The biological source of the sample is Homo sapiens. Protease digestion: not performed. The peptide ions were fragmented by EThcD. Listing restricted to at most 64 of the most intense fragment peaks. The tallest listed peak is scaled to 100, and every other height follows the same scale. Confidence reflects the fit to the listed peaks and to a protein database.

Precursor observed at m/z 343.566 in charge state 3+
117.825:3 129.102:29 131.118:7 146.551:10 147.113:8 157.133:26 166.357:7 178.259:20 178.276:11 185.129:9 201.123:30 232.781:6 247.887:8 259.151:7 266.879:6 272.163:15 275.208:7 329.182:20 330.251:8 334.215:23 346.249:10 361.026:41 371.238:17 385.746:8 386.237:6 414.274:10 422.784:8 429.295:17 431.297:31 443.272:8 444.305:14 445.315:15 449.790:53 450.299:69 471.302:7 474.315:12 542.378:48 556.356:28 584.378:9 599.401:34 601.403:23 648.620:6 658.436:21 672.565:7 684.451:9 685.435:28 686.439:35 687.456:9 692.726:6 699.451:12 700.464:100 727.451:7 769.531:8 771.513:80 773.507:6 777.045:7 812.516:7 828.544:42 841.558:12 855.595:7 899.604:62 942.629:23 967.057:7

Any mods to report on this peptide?
Nope.

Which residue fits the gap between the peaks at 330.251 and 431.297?
A difference of 101.046 is observed; it matches threonine (T), residue mass 101.048.

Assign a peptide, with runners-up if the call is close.
ALKTGIVAKK - very high, 99%

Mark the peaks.
y1-18 (129.102) | y1 (147.113) | a2 (157.133) | b2 (185.129) | internal-TGI (272.163) | y2 (275.208) | c3 (330.251) | y3 (346.249) | b4 (414.274) | y8(2+) (422.784) | z4 (429.295) | c4 (431.297) | y4 (445.315) | c9(2+) (450.299) | z5 (542.378) | b6 (584.378) | z6 (599.401) | c6 (601.403) | c7 (700.464) | c8 (771.513) | z8 (828.544) | c9 (899.604) | z9+1 (942.629)